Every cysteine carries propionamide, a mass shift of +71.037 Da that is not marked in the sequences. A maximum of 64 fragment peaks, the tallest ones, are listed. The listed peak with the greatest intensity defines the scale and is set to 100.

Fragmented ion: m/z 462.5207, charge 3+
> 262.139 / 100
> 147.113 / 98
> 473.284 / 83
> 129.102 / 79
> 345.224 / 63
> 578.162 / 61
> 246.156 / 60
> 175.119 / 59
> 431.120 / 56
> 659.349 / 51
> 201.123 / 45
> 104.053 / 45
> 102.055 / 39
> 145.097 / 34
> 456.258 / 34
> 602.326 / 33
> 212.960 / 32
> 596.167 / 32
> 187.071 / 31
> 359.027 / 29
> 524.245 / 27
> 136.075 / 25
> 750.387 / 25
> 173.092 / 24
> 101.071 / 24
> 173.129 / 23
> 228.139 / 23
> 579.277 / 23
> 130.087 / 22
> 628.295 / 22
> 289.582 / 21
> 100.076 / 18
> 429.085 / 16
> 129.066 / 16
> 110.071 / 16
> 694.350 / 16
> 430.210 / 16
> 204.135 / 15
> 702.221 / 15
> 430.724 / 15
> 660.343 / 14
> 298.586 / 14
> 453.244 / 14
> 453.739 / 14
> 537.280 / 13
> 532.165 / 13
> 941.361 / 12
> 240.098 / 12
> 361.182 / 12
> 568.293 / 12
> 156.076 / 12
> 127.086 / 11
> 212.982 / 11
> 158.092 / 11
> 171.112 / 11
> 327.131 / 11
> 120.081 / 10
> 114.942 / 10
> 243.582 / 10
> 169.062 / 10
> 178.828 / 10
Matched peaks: 175.119 -> y1 +R, 246.156 -> y2 +A, 345.224 -> y3 +V, 473.284 -> y4 +Q, 602.326 -> y5 +E, 659.349 -> y6 +G, 187.071 -> b2 +EG, 596.167 -> b5 +DM[Oxidation]M[Oxidation], 158.092 -> y1-NH3, 456.258 -> y4-NH3, 169.062 -> b2-H2O, 431.120 -> b4-H2O, 578.162 -> b5-H2O, 102.055 -> a1, 101.071 -> imm(Q), 104.053 -> imm(M)
Suggested sequence: EGDM[Oxidation]M[Oxidation]MGEQVAR (confidence 0.95)
Molecular formula: C52H88N16O22S3
Calculated monoisotopic mass: 1384.5421 Da
Mass error: -1.3 ppm
Share of listed intensity explained: 40%
Cleavages seen: 8 of 11
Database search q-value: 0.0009
Protein match: Prostaglandin reductase 1 (PTGR1, Q3SZJ4)
Residues: 59-70
Observed mass: 1384.540 Da
Stretches of unproven order: E1-G2, D3-M5

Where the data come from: Sample species: Bos taurus. Recorded for this sample: strain: German Holstein; material: kidney cortex and medulla; medium: total mixed ration, 15% crude protein. Peptides were produced with trypsin as the protease. Mass spectrometer used: Q Exactive HF.